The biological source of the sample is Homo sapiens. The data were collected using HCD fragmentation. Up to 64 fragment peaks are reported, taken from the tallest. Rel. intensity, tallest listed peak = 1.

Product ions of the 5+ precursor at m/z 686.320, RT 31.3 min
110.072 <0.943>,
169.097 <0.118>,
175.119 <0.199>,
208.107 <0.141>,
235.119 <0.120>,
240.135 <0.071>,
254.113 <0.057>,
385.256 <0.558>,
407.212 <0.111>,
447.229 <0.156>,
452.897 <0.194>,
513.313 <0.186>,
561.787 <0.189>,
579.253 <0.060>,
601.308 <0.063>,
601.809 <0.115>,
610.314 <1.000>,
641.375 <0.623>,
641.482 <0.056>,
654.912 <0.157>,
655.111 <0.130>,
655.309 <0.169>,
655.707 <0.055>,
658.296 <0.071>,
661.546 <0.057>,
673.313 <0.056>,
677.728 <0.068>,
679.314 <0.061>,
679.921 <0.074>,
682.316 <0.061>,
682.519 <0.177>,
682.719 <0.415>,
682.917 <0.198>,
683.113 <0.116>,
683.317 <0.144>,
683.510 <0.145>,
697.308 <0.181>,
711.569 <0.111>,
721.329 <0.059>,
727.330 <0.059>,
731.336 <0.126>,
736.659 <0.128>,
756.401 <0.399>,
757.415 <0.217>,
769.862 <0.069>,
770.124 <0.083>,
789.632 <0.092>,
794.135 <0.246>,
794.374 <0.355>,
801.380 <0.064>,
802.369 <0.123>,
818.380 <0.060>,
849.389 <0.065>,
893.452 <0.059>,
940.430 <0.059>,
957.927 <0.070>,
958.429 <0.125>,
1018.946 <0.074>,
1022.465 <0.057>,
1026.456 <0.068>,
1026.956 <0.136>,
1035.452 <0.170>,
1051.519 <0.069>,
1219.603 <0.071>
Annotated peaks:
y(1) +R 175.12
y(3) +PL 385.26
y(4) +Q 513.31
y(6) +GA 641.38
y(7) +D 756.40
y(8) +H 893.45
y(8)++ 447.23
y(10) +AS 1051.52
y(11)++ +A 561.79
y(12) +P 1219.60
y(12)++ 610.31
y(12)+++ 407.21
y(13)+++ +H 452.90
y(18)+++ 658.30
y(19)++ +A 1022.47
y(12)-H2O++ 601.31
y(12)-NH3++ 601.81
p-H2O^5 682.72
p-NH3^5 682.92
internal-PA 169.10
internal-PH 235.12
internal-PAA 240.14
internal-PAASHD 579.25
Imm-H 110.07
p-NH3^5 isotope 683.11
p-NH3^5 2nd isotope 683.32
Peptide: (+42.01)-PPHSRPC(+57.02)LPTAQAC(+57.02)TMSHHPAASHDGAQPLR
P(correct): 0.90
PTMs: acetylation on the N-terminus, carbamidomethylation on C7 and carbamidomethylation on C14
Calculated monoisotopic mass: 3426.5881 Da
Backbone bonds with an ion: 12 of 30
Order not shown by the fragments: P1-Q12, C14-H18, A22-S23, G26-A27, P29-L30